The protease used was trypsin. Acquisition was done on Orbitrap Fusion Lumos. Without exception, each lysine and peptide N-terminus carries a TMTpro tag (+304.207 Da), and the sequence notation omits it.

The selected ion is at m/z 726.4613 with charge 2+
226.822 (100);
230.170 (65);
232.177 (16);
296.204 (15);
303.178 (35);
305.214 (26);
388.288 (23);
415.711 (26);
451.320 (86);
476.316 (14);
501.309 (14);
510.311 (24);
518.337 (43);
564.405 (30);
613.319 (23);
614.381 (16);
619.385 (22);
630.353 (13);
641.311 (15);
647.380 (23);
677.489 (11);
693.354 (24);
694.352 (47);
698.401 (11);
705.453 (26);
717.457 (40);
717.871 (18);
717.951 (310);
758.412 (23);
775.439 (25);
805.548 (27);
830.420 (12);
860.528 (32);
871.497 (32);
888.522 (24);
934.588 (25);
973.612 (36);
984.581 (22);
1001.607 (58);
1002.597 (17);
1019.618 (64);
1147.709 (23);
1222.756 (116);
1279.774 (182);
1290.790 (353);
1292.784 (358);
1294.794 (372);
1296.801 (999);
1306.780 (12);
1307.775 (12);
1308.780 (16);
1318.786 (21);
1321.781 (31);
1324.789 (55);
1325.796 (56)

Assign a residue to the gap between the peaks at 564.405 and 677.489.
The two peaks differ by 113.084; this matches leucine or isoleucine (L/I), residue mass 113.084.

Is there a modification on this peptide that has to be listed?
No modifications to list.

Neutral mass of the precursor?
The calculation (m/z − 1.00728) × 2 returns 1450.908 Da.

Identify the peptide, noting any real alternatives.
GREQILK [99%]

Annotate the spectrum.
717.951: precursor-NH3++, 451.320: y1, 1001.607: b6, 518.337: b2, 717.457: precursor-H2O++, 973.612: a6, 860.528: a5, 871.497: b5-NH3, 564.405: y2, 805.548: y4, 305.214: whole tag, 934.588: y5, 775.439: b4, 888.522: b5, 647.380: b3, 758.412: b4-NH3, 619.385: a3, 984.581: b6-NH3, 501.309: b6++, 630.353: b3-NH3, 677.489: y3

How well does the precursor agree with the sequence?
We calculate m/z 726.4631, so the error is -2.5 ppm.

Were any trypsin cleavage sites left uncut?
Missed sites: 1, after R2.

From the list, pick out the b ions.
b2, b3, b4, b5 and b6.